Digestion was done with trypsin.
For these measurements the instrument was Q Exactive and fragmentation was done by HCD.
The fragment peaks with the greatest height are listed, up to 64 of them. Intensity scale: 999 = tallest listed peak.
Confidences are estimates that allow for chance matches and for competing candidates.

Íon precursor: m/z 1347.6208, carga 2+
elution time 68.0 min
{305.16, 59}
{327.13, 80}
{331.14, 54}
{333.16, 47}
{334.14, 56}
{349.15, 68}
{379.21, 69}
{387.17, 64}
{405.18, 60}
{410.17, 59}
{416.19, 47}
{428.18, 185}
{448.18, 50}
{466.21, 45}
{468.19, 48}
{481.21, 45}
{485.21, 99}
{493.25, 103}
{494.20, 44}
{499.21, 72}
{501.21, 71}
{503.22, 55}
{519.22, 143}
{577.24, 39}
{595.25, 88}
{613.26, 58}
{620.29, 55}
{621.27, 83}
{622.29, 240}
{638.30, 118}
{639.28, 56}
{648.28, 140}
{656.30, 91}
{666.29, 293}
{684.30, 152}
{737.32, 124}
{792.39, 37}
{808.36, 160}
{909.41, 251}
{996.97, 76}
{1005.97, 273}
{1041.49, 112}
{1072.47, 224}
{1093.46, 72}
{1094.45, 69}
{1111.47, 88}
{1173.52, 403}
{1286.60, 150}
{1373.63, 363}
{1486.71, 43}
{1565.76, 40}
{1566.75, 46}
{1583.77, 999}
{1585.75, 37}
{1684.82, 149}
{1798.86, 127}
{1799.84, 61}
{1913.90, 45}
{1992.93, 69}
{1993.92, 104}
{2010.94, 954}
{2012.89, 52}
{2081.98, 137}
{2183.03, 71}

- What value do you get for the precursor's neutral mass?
  Take the m/z, subtract 1.00728, multiply what remains by 2, and you get 2693.227 Da.

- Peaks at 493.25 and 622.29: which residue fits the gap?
  That is a gap of 129.04, so it matches glutamate (E) (residue mass 129.04).

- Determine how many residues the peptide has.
  25 residues long.

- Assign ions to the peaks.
  379.21 y3+; 493.25 y4+; 622.29 y5+; 737.32 y6+; 808.36 y7+; 909.41 y8+; 1072.47 y9+; 1173.52 y10+; 1286.60 y11+; 1373.63 y12+; 1486.71 y13+; 1583.77 y14+; 792.39 y14++; 1684.82 y15+; 1798.86 y16+; 1913.90 y17+; 2010.94 y18+; 1005.97 y18++; 2081.98 y19+; 1041.49 y19++; 2183.03 y20+; 349.15 b4+; 613.26 b6+; 684.30 b7+; 1111.47 b11+; 305.16 y2-NH3+; 1565.76 y14-H2O+; 1566.75 y14-NH3+; 1992.93 y18-H2O+; 1993.92 y18-NH3+; 996.97 y18-H2O++; 331.14 b4-H2O+; 595.25 b6-H2O+; 666.29 b7-H2O+; 1093.46 b11-H2O+; 1094.45 b11-NH3+; 656.30 a7+; 327.13 internal PDN; 428.18 internal PDNT; 448.18 internal ENGF; 499.21 internal FSYT

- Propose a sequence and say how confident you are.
  GGFSYTAPDNTPISLTYTADENGFR
Estimated confidence: almost certain

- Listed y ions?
  y3, y4, y5, y6, y7, y8, y9, y10, y11, y12, y13, y14, y15, y16, y17, y18, y19 and y20.

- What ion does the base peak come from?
  The m/z 1583.77 peak is y14+, meaning the last 14 residues (PISLTYTADENGFR), charge 1+.

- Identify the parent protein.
  Uncharacterized protein (PSYICH_LOCUS6057, A0A9P0CRV6), residues 77 to 101.

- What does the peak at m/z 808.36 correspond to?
  What appears at m/z 808.36 is y7+, namely the last 7 residues (ADENGFR), charge 1+.